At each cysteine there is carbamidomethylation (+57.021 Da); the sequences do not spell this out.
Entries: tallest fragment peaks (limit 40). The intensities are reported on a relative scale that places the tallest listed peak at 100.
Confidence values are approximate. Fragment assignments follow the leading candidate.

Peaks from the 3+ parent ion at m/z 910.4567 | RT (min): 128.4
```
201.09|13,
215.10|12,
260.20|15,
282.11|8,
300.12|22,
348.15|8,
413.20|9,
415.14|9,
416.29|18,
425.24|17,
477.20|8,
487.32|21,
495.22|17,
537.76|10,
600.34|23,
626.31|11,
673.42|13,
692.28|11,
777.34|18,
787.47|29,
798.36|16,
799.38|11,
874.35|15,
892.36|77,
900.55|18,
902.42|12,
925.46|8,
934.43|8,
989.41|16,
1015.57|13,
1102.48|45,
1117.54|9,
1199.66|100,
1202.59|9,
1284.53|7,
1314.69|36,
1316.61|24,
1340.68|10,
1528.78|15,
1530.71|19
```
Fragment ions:
  260.20 y2+
  416.29 y4+
  487.32 y5+
  673.42 y7+
  787.47 y8+
  900.55 y9+
  1015.57 y10+
  1199.66 y12+
  600.34 y12++
  1314.69 y13+
  1528.78 y15+
  201.09 b2+
  348.15 b3+
  477.20 b4+
  777.34 b7+
  892.36 b8+
  989.41 b9+
  495.22 b9++
  1316.61 b12+
  874.35 b8-H2O+
  215.10 internal VD
  282.11 internal DPS-H2O
  300.12 internal DPS
  413.20 internal PSDI
  415.14 internal DPSD
  425.24 internal DPLV
Potential peptides:
1. AEFEKGDDPLVDVDPSDINSVAGVLK: very high
Modifications: none
Calculated monoisotopic mass: 2728.3443 Da
Matched intensity: 75%
Protein: SRGAP (MEDL_34433, A0A8S3SLG4)
Species: Mytilus edulis

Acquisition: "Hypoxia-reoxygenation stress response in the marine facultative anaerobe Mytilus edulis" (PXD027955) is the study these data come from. organism=Mytilus edulis. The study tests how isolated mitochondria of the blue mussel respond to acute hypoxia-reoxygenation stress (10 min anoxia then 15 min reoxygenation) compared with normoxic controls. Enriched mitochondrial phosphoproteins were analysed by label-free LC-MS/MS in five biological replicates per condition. Sample details: material: digestive gland mitochondria; extract: phosphoprotein enrichment; treatment: hypoxia-reoxygenation (10 min anoxia, 15 min reoxygenation). The protease used was trypsin. The mass spectrometer was Q Exactive.